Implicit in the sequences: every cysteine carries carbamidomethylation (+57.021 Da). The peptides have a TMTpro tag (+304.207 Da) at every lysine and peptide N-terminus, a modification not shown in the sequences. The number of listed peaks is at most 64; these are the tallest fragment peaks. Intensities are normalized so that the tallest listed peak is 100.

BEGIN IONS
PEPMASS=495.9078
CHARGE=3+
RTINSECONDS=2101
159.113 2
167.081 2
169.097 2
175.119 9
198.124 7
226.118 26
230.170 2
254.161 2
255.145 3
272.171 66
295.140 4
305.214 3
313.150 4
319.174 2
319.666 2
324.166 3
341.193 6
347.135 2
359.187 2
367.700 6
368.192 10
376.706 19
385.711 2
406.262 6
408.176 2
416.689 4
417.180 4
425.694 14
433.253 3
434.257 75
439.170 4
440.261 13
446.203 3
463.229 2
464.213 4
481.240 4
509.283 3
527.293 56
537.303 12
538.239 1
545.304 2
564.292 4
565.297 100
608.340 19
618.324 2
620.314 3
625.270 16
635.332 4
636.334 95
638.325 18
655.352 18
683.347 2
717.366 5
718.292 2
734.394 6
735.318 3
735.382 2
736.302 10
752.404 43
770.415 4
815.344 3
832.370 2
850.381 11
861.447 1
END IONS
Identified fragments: 169.097 [internal-AP] | 175.119 [y1] | 198.124 [internal-PQ-CO] | 226.118 [internal-PQ] | 254.161 [y2-H2O] | 255.145 [y2-NH3] | 272.171 [y2] | 295.140 [internal-PQS-H2O] | 305.214 [whole tag] | 313.150 [internal-PQS] | 341.193 [y3-H3PO4] | 376.706 [y7-H3PO4 2+] | 406.262 [a1] | 416.689 [y7-H2O 2+] | 417.180 [y7-NH3 2+] | 425.694 [y7 2+] | 434.257 [b1] | 439.170 [y3] | 440.261 [y4-H3PO4] | 527.293 [y5-H3PO4] | 537.303 [a2] | 538.239 [y4] | 565.297 [b2] | 608.340 [a3] | 618.324 [b3-H2O] | 625.270 [y5] | 636.334 [b3] | 655.352 [y6-H3PO4] | 735.318 [y6-H2O] | 736.302 [y6-NH3] | 752.404 [y7-H3PO4] | 832.370 [y7-H2O] | 850.381 [y7] | 861.447 [b5]
Likeliest peptide: EMAPQSVS(+79.97)PR
Probability correct: 99%
Lower-ranked matches: none
Calculated mass: 1484.7019 Da
Error: -0.2 ppm
Intensity explained: 86%
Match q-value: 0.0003
Source protein: Prospero homeobox protein 1 (PROX1, Q92786)
Position in protein: 192-201
Protein's organism: Homo sapiens
Precursor neutral mass: 1484.702 Da

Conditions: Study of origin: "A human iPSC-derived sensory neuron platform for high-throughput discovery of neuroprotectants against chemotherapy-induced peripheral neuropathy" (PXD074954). Sample organism: Homo sapiens. Experimental condition: run type: fraction series; extract: Fe-NTA phosphopeptide enrichment; fraction: 9. Enzyme: trypsin. The fragmentation method was HCD, and the measurements were made on Orbitrap Ascend.